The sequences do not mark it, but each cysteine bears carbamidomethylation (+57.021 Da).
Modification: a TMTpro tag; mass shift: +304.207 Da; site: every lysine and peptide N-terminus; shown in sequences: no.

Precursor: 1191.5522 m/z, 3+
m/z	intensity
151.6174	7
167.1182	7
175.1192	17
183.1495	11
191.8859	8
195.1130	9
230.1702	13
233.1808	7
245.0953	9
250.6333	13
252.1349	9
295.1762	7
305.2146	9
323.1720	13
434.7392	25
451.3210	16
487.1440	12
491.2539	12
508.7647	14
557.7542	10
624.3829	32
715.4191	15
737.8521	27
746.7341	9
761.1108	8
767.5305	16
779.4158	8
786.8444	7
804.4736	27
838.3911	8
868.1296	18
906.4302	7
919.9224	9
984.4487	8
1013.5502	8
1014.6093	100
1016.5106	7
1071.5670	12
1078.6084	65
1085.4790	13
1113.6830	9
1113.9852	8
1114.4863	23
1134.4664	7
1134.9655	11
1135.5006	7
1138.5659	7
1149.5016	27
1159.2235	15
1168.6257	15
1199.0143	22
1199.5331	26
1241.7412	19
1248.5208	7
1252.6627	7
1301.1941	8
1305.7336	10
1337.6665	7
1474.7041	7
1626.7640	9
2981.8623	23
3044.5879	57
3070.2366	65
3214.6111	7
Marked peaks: 175.1192 (y1); 252.1349 (int(PGP)); 305.2146 (whole tag); 434.7392 (y8++); 508.7647 (b6-H3PO4++); 557.7542 (b6++); 624.3829 (y6); 715.4191 (b4-H3PO4); 737.8521 (b10-H3PO4++); 786.8444 (b10++); 804.4736 (y8-CH4SO); 838.3911 (b13-H3PO4++); 919.9224 (b14-H3PO4++); 984.4487 (b15-H3PO4++); 1014.6093 (y10-CH4SO); 1078.6084 (y10); 1085.4790 (b17-H3PO4++); 1113.6830 (y11-CH4SO); 1113.9852 (b18-H3PO4++); 1134.4664 (b17++); 1134.9655 (b17++ isotope); 1149.5016 (b19-H3PO4++); 1241.7412 (y13-CH4SO); 1305.7336 (y13); 1474.7041 (b10-H3PO4)
Proposed peptide: QRGS[Phospho]WDSQQDGSGYESDGAVPLPM[Oxidation]PGPVVR (confidence 0.90)
PTMs: phosphorylation on S4 and oxidation on M24; Molecular formula: C143[13C]7H232N41[15N]2O54PS; Error: -0.4 ppm; Bond coverage: 7 of 29; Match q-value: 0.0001; From protein: Rho GTPase-activating protein 39 (Arhgap39, P59281); Protein positions: 565-594; Organism: Mus musculus; Neutral mass: 3571.635 Da; Residues whose order the peaks leave open: Q1-D6, S7-D10, G11-D17, G18-V20, P21-L22, P23-M24, P25-V29

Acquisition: Sample species: Mus musculus. The sample: material: whole brain; time: postnatal day 21; extract: phosphopeptide immunoaffinity enrichment. enzyme=trypsin. Recorded with HCD fragmentation (instrument: Orbitrap Fusion).